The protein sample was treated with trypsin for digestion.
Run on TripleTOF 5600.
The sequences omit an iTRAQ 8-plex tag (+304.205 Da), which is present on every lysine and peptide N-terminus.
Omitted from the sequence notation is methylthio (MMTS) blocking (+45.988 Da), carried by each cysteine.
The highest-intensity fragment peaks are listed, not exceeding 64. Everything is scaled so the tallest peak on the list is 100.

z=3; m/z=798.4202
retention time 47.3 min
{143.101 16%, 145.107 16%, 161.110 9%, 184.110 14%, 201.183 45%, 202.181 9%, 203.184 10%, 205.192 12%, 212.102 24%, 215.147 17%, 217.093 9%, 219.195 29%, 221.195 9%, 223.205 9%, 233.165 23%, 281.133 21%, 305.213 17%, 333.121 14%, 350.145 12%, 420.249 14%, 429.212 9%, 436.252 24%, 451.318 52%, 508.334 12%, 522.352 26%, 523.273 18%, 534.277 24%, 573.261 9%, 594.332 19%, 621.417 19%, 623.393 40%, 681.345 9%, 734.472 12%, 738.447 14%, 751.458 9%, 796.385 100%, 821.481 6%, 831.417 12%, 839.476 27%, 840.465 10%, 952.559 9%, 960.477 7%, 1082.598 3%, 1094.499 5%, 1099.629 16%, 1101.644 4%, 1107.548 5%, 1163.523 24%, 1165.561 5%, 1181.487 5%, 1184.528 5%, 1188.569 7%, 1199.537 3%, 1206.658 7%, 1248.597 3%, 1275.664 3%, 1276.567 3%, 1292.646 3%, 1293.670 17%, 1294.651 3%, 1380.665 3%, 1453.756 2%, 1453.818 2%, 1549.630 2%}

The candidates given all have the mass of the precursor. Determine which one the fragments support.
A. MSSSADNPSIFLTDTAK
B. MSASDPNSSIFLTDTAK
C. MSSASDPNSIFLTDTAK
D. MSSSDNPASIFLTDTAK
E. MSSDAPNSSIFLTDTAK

Candidate B: MSASDPNSSIFLTDTAK.

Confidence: almost certain
Annotated peaks: 796.385 b5, 451.318 y1, 623.393 y3, 839.476 y5, 522.352 y2, 212.102 internal PN, 436.252 b1, 1163.523 b9-H2O, 594.332 b3, 305.213 whole tag, 1099.629 y7, 420.249 y5++, 681.345 b4, 952.559 y6, 821.481 y5-H2O, 1094.499 b8, 1082.598 y7-NH3